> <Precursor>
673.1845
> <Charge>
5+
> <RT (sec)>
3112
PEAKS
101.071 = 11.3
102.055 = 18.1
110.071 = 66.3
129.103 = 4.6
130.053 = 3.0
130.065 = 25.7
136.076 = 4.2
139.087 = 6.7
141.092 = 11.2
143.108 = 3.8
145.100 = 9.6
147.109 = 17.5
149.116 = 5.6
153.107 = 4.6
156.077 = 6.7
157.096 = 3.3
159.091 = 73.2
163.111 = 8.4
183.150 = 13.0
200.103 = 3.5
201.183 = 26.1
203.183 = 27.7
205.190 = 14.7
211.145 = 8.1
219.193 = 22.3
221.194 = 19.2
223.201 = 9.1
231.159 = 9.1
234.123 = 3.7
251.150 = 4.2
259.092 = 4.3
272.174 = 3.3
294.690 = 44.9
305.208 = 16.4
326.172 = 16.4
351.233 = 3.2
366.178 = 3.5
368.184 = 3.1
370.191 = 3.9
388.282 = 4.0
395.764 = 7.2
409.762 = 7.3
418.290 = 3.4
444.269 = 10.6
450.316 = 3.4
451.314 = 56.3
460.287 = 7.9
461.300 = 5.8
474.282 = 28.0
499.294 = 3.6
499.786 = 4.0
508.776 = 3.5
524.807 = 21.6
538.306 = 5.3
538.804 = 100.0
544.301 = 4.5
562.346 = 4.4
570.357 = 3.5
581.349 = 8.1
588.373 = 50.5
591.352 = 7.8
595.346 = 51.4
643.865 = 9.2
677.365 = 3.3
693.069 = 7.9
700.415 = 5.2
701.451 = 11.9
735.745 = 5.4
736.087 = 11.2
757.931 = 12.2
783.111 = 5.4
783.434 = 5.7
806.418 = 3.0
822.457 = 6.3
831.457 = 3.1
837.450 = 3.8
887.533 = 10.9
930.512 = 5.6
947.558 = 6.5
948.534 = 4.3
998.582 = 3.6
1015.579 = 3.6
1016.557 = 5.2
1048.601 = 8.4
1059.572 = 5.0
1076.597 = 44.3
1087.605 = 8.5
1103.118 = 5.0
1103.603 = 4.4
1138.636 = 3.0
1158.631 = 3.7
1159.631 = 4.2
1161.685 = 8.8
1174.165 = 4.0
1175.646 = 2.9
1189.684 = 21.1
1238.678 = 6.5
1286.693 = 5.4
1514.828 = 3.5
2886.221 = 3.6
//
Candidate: [iTRAQ8plex]-RFPLEEIPLDEK[iTRAQ8plex]EAAQWLHK[iTRAQ8plex] - very high, 99%
Precursor mass error: -3.0 ppm | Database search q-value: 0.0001 | Measured neutral mass: 3360.886 Da | Order taken from the database: F2-L4
Marked peaks: immonium Q 101.071, immonium E 102.055, immonium H 110.071, immonium W 159.091, internal PL-CO 183.150, internal AQ 200.103, internal PL 211.145, b1++ 231.159, internal LH 251.150, internal EE 259.092, y2++ 294.690, internal PLD 326.172, y3++ 351.233, b4++ 409.762, y4++ 444.269, y1 451.314, b5++ 474.282, y5-NH3++ 499.786, b6++ 538.804, internal EK[iTRAQ8plex] 562.346, y2 588.373, b2-NH3 591.352, b7++ 595.346, b8++ 643.865, b9++ 700.415, y3 701.451, b13+++ 735.745, b13+++ 13C 736.087, b10++ 757.931, b15+++ 783.111, internal DEK[iTRAQ8plex]E 806.418, b11++ 822.457, y4 887.533, b5 947.558, y5-NH3 998.582, internal PLDEK[iTRAQ8plex]E 1016.557, a6 1048.601, b6-NH3 1059.572, b6 1076.597, b13++ 1103.118, b14++ 1138.636, a7 1161.685, b15++ 1174.165, b7 1189.684, y8 1286.693, b10 1514.828

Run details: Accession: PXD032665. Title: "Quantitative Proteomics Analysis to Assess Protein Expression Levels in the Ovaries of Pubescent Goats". Sample origin: Capra hircus. Sample details: strain: Anhui white goat; material: ovary; itraq mix: prepubertal and pubertal ovaries. The proteins were cleaved with trypsin. Spectra were acquired on Q Exactive HF.